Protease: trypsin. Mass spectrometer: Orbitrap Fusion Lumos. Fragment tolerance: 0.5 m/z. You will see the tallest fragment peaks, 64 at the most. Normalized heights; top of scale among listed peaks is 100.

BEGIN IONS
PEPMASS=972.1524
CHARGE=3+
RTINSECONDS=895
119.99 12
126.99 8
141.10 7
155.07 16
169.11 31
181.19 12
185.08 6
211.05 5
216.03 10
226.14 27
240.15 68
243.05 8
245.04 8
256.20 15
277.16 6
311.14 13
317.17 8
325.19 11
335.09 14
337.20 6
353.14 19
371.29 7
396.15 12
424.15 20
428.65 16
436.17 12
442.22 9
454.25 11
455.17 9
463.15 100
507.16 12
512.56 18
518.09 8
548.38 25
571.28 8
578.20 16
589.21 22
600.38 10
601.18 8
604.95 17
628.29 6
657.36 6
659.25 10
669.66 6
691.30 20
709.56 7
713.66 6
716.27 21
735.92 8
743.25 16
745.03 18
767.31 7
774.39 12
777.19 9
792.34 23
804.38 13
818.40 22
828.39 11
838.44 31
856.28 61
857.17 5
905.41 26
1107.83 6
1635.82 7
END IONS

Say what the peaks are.
119.99 immonium F, 245.04 b(2), 428.65 b(9)^2, 463.15 y(3), 518.09 b(5), 548.38 b(12)^2, 578.20 y(4), 589.21 b(6), 604.95 b(13)^2, 691.30 y(5), 713.66 b(15)^2, 716.27 y(12)^2, 743.25 b(8), 745.03 y(13)^2, 804.38 y(6), 818.40 y(14)^2, 838.44 y(24)^3 or b(9)-H2O, 856.28 b(9), 857.17 b(9) isotope, 905.41 y(7), 1635.82 y(14)

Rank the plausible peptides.
M(+15.99)PGTDAPGIPAALAFGPQVSDTLLDC(+57.02)RK 0.98

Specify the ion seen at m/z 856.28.
m/z 856.28: b(9), the first 9 residues (MPGTDAPGI), charge 1+.

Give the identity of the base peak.
Identity of m/z 463.15: y(3) - the last 3 residues (CRK), charge 1+.

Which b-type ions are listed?
b2, b5, b6, b8, b9, b12, b13 and b15.